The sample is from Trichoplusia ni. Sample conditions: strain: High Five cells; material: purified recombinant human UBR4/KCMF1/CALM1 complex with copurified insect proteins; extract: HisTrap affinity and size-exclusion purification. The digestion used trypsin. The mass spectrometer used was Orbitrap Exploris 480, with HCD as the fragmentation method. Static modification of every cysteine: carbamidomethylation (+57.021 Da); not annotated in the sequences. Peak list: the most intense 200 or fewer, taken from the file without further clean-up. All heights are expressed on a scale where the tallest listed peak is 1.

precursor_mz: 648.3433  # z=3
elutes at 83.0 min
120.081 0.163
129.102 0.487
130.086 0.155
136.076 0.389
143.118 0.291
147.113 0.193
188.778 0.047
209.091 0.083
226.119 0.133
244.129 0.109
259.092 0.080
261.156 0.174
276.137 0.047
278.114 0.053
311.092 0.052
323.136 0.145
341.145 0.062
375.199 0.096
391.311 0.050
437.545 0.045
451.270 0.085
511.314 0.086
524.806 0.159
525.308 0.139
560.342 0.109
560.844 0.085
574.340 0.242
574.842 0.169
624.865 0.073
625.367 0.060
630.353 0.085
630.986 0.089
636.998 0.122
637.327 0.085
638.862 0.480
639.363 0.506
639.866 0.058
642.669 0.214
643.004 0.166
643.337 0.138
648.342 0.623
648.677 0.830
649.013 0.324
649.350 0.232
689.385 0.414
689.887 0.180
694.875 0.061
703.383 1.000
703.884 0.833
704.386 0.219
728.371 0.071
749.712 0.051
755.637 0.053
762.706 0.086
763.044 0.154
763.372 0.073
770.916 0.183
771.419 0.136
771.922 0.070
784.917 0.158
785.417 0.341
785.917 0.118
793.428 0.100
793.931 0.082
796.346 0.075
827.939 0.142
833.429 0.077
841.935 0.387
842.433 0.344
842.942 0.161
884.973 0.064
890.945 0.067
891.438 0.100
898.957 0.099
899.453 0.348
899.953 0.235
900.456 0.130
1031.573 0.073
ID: RFRLALGSFVEEYNNK (confident)
Mass error: +1.0 ppm
Cleavages seen: 8 of 15
Protein: DDB1- and CUL4-associated factor 7 (LOC113497522, A0A7E5VX35)
Location: 44-59
Precursor neutral mass: 1942.008 Da
Residues the ladder does not order: R1-S8
Annotated peaks: 147.113 = y1 | 261.156 = y2 | 375.199 = y3 | 796.346 = y6 | 451.270 = b8^2 | 524.806 = b9^2 | 574.340 = b10^2 | 638.862 = b11^2 | 703.383 = b12^2 | 784.917 = b13^2 | 841.935 = b14^2 | 898.957 = b15^2 | 129.102 = y1-18 | 130.086 = y1-17 | 244.129 = y2-17 | 1031.573 = b9-17 | 630.353 = b11-17^2 | 694.875 = b12-17^2 | 833.429 = b14-17^2 | 642.669 = prec-17^3 | 648.342 = prec^3 | 259.092 = int(EE) | 278.114 = int(YN) | 120.081 = imm F | 136.076 = imm Y | 525.308 = b9^2 13C | 574.842 = b10^2 13C | 639.363 = b11^2 13C | 639.866 = b11^2 13C2 | 643.004 = prec-17^3 13C | 643.337 = prec-17^3 13C2 | 648.677 = prec^3 13C | 649.013 = prec^3 13C2 | 649.350 = prec^3 13C3 | 703.884 = b12^2 13C | 704.386 = b12^2 13C2 | 842.433 = b14^2 13C | 842.942 = b14^2 13C2